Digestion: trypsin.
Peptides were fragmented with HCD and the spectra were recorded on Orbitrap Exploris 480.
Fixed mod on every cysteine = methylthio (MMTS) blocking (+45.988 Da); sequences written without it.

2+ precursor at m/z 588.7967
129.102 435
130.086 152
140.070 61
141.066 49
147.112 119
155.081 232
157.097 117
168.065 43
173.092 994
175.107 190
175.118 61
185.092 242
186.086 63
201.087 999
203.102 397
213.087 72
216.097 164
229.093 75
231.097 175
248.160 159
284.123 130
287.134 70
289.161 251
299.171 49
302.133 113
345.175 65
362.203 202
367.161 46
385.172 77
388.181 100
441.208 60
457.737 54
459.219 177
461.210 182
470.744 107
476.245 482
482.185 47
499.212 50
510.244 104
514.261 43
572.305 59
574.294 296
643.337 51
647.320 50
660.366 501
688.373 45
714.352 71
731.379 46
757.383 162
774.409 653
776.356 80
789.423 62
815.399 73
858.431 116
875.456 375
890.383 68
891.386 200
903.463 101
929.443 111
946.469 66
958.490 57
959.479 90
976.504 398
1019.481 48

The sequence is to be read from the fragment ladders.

The precursor sits at m/z 588.7967 with charge 2+, so the neutral mass is 1175.579 Da.

y series from the C-terminal end, starting value H2O + H+ (19.018):
y1 147.112: +128.094 = K
y2 248.160: +101.048 = T
y3 362.203: +114.043 = N
y4 476.245: +114.042 = N
y6 660.366: +184.121 = a mass that would fit A + L/I
y7 774.409: +114.043 = N
y8 875.456: +101.047 = T
y9 976.504: +101.048 = T
What remains between the final y ion and the whole peptide (MH+)? 200.08 = a mass that would fit A + E

b ions: N-terminus first, starting mass one proton (1.007):
b2 201.087: +200.080 = a mass that would fit A + E
b3 302.133: +101.046 = T

That gives {200.080}TTN{184.121}NNTK; these steps do not settle the rest.

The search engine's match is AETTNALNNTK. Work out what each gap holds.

The gap of 200.080 is AE, calculated 200.080.
The gap of 184.121 is AL, calculated 184.121.
The whole peptide comes to 1175.578 Da, against 1175.579 measured.

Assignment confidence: 99%
Matched peaks: b_2+ = 201.087; a_2+ = 173.092; y_7+ = 774.409; y_6+ = 660.366; y_4+ = 476.245; y_1-H2O+ = 129.102; y_9+ = 976.504; int TT = 203.102; y_8+ = 875.456; int TT-H2O = 185.092; y_3+ = 362.203; int TT-CO = 175.107; y_4-NH3+ = 459.219; int ET = 231.097; int TN = 216.097; y_7-NH3+ = 757.383; y_2+ = 248.160; y_1-NH3+ = 130.086; b_3-H2O+ = 284.123; y_1+ = 147.112; y_8-NH3+ = 858.431; b_3+ = 302.133; int TTNA = 388.181; y_9-NH3+ = 959.479; b_4-H2O+ = 385.172; int NN = 229.093; int ET-H2O = 213.087; int TNA = 287.134; y_3-NH3+ = 345.175; int NA = 186.086; y_5-NH3+ = 572.305; y_9-H2O+ = 958.490; y_6-NH3+ = 643.337; b_5-H2O+ = 499.212; int NAL = 299.171